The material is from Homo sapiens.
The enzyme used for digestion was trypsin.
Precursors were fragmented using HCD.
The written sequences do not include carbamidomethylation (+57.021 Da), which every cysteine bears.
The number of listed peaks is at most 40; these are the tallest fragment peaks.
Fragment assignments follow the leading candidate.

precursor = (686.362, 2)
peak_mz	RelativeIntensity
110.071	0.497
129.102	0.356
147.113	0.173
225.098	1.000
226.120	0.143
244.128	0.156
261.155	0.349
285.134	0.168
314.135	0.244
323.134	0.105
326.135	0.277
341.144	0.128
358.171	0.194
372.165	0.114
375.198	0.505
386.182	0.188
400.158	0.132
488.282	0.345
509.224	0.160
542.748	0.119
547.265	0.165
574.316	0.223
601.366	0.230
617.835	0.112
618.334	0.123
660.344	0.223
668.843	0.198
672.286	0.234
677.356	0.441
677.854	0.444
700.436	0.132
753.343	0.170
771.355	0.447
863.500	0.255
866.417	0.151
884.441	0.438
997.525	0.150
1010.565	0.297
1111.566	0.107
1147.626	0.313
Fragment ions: 147.113 = y1; 261.155 = y2; 375.198 = y3; 488.282 = y4; 601.366 = y5; 700.436 = y6; 863.500 = y7; 1010.565 = y8; 1147.626 = y9; 574.316 = y9++; 617.835 = y10++; 225.098 = b2; 509.224 = b4; 672.286 = b5; 771.355 = b6; 386.182 = b6++; 884.441 = b7; 997.525 = b8; 1111.566 = b9; 129.102 = y1-H2O; 244.128 = y2-NH3; 358.171 = y3-NH3; 753.343 = b6-H2O; 677.356 = parent-H2O++; 677.854 = parent-NH3++; 285.134 = int. HF; 372.165 = int. SHF; 547.265 = int. HFYV; 110.071 = immonium H; 618.334 = y10++ isotope
Match: HSHFYVIINNK - almost certain, 99%
PTMs: none | Matched intensity: 83% | Backbone bonds with an ion: 10 of 10 | Source protein: Dynein axonemal intermediate chain 7 (DNAI7, Q6TDU7) | Position in protein: 577-587 | Protein's organism: Homo sapiens | Neutral mass: 1370.709 Da | Residues the ladder does not order: none